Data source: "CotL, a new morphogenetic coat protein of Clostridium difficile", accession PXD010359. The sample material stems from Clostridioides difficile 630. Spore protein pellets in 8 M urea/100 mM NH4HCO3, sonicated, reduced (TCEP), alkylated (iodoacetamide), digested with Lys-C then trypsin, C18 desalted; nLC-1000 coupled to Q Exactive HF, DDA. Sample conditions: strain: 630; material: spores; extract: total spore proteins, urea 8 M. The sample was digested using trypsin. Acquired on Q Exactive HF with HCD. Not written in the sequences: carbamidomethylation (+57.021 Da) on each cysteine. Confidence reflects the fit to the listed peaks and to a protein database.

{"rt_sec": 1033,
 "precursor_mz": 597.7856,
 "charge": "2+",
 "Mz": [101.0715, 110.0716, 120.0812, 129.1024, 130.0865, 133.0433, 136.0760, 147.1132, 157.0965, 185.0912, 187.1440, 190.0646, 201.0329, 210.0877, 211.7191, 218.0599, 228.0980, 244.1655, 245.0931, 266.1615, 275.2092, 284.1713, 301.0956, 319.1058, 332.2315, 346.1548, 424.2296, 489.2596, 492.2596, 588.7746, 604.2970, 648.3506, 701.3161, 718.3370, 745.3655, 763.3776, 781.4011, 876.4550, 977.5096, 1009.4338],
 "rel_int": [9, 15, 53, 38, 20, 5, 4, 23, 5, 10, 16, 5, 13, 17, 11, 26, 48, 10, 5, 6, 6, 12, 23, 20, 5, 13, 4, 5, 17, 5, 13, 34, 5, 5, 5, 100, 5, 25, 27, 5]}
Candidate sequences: {"GCTIN[+0.9840]GVCGKK": 0.99}
Mass error: +2.8 ppm
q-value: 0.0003
Protein: Hydroxylamine reductase (hcp, Q185V5)
Position in protein: 17-27
Neutral mass: 1193.557 Da
Peak labels: 129.1024: y(1)-H2O, 130.0865: y(1)-NH3, 133.0433: imm. C(cam), 147.1132: y(1), 157.0965: int GV, 190.0646: a(2), 218.0599: b(2), 275.2092: y(2), 301.0956: b(3)-H2O, 319.1058: b(3), 332.2315: y(3), 346.1548: int CGK, 489.2596: y(9)++, 492.2596: y(4), 588.7746: parent-H2O++, 648.3506: y(6), 763.3776: y(7), 876.4550: y(8), 977.5096: y(9)